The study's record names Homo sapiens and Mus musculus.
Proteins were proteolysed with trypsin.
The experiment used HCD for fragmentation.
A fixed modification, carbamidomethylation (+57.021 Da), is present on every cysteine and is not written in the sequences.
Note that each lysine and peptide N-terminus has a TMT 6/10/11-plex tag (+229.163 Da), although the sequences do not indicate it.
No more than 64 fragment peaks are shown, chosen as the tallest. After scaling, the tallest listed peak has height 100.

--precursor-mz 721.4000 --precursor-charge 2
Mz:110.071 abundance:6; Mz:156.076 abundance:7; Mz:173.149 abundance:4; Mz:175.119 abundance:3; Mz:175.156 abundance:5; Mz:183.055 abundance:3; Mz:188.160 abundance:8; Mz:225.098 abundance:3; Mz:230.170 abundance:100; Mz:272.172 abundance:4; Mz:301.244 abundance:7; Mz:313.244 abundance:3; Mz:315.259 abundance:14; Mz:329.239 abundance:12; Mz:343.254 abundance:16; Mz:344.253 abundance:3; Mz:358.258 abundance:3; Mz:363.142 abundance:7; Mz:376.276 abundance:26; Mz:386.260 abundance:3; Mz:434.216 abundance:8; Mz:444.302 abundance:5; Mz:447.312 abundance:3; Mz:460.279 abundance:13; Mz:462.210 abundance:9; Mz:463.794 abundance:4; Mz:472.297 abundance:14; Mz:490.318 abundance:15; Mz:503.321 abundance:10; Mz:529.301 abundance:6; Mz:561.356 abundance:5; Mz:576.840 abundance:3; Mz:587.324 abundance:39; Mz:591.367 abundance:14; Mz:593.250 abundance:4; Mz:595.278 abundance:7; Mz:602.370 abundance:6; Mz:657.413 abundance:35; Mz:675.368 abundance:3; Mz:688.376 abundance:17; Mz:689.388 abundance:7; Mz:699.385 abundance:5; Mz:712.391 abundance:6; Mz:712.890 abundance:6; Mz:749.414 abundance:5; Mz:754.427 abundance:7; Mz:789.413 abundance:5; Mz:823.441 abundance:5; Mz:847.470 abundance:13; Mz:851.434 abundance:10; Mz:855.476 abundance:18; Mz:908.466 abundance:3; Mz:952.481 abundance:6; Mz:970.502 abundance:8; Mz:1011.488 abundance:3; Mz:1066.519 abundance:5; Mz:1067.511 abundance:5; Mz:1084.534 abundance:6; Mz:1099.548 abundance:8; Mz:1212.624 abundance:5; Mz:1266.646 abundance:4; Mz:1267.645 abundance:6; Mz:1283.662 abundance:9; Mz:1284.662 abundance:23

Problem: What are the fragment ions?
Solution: 376.276 y1, 490.318 y2, 591.367 y3, 754.427 y4, 855.476 y5, 970.502 y6, 1099.548 y7, 343.254 b1, 472.297 b2, 587.324 b3, 688.376 b4, 851.434 b5, 952.481 b6, 1066.519 b7, 315.259 a1, 444.302 a2, 823.441 a5, 712.391 precursor-H2O²⁺, 712.890 precursor-NH3²⁺, 230.170 intact tag

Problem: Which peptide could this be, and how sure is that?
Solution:
  LEDTYTNK (very strong, 99%)

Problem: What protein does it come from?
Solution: Hydroxymethylglutaryl-CoA synthase, mitochondrial (HMGCS2, P54868, Homo sapiens), residues 343 to 350.

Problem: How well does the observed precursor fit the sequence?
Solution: m/z calculated: 721.4006. Resulting error: -0.8 ppm.

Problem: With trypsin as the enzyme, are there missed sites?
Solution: No missed cleavages.

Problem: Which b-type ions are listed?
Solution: b1, b2, b3, b4, b5, b6 and b7.